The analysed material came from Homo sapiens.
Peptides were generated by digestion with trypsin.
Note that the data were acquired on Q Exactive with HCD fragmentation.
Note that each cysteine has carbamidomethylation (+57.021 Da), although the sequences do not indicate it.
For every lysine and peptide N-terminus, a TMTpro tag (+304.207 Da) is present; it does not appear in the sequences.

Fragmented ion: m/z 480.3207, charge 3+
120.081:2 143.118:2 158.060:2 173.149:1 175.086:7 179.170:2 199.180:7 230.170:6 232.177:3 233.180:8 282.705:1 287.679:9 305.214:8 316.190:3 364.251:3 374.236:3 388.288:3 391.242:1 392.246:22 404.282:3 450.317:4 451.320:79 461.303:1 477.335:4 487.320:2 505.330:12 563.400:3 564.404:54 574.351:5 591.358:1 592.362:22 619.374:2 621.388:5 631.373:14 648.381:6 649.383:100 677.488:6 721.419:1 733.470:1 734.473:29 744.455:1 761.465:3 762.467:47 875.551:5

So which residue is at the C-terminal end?
It is lysine (K).

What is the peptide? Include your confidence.
  SLSGLILK (secure)

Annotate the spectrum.
y2^2 at 282.705 | tag ion at 305.214 | a1 at 364.251 | b1 at 392.246 | y1 at 451.320 | a2 at 477.335 | b2-H2O at 487.320 | b2 at 505.330 | y2 at 564.404 | b3-H2O at 574.351 | b3 at 592.362 | a4 at 621.388 | b4-H2O at 631.373 | b4 at 649.383 | y3 at 677.488 | a5 at 734.473 | b5-H2O at 744.455 | b5 at 762.467 | b6 at 875.551

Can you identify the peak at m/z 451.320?
For m/z 451.320, the assignment is y1: the last residue (K), charge 1+.

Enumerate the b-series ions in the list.
b1, b2, b3, b4, b5 and b6.